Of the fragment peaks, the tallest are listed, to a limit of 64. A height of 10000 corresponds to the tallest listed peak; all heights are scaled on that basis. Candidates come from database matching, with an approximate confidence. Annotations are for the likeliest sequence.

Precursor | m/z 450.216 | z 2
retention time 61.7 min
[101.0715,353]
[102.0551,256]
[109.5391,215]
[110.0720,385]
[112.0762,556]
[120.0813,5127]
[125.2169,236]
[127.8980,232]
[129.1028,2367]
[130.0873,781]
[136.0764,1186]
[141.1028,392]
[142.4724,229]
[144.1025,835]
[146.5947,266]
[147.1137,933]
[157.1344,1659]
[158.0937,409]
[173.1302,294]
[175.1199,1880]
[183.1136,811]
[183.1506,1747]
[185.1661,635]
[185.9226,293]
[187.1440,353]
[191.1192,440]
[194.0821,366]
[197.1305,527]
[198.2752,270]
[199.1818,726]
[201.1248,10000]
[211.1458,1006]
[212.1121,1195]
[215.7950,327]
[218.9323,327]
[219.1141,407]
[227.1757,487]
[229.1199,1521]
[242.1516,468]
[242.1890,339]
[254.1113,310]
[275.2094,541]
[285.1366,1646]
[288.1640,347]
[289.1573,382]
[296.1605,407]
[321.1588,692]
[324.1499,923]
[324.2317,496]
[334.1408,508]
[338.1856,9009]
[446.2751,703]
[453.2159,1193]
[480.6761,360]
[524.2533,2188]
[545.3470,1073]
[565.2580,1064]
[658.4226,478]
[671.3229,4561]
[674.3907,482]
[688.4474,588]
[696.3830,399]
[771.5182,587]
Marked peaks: y1 +R = 175.12, y2 +Y = 338.19, y3 +D = 453.22, y4 +A = 524.25, y5 +F = 671.32, b2 +DL = 229.12, y1-17 = 158.09, y2-17 = 321.16, y4-17(2+) = 254.11, a2 = 201.12, int FA-28 = 191.12, int FA = 219.11, int FAD = 334.14, Imm-F = 120.08, Imm-Y = 136.08
Interpretation: DLFADYR - 99%
Modifications: none
Chemical formula: C41H58N10O13
Explained intensity: 57%
Bond coverage: 5 of 6
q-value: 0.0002
Neutral mass: 898.417 Da

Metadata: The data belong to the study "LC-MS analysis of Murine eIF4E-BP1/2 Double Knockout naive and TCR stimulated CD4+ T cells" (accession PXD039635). Derived from Mus musculus. Conditions of this sample: material: CD4+ T cells. Proteolytic enzyme: trypsin. The instrument in this experiment was Orbitrap Fusion.